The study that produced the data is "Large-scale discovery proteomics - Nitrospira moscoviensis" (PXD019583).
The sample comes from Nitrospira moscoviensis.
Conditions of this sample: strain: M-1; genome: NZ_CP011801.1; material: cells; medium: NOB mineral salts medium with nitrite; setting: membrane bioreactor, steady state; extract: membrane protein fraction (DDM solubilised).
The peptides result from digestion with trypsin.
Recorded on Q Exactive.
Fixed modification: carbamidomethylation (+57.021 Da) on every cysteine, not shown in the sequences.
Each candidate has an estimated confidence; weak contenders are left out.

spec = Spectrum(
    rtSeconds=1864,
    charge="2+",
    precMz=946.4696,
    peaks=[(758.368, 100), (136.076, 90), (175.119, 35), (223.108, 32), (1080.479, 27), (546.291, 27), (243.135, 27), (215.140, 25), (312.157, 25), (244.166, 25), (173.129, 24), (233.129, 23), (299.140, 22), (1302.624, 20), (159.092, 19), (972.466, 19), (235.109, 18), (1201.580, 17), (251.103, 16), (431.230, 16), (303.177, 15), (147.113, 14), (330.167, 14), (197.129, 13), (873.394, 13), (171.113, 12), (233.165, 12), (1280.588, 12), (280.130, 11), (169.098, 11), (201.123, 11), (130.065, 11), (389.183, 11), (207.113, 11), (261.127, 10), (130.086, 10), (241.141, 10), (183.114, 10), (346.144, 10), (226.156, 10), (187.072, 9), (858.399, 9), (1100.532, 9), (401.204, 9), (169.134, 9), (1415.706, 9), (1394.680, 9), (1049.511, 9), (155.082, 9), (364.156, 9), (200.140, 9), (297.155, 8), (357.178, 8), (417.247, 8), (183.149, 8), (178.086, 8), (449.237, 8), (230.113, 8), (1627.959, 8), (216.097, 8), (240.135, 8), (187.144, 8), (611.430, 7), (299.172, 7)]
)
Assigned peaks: 175.119 (y1+ +R), 417.247 (y3+ +IE), 546.291 (y4+ +E), 758.368 (y6+ +PD), 873.394 (y7+ +D), 972.466 (y8+ +V), 1100.532 (y9+ +Q), 1201.580 (y10+ +T), 1302.624 (y11+ +T), 1415.706 (y12+ +L), 243.135 (b2+ +LE), 330.167 (b3+ +S), 312.157 (b3-H2O+), 215.140 (a2+)
Rank 1: LESFLTTQVDPDEIER (prob. 0.99)
Formula: C82H130N20O31; Theoretical neutral mass: 1890.9211 Da; Protein: Putative Acyl-CoA dehydrogenase (NITMOv2_0068, A0A0K2G6F5); Position in protein: 72-87; Organism: Nitrospira moscoviensis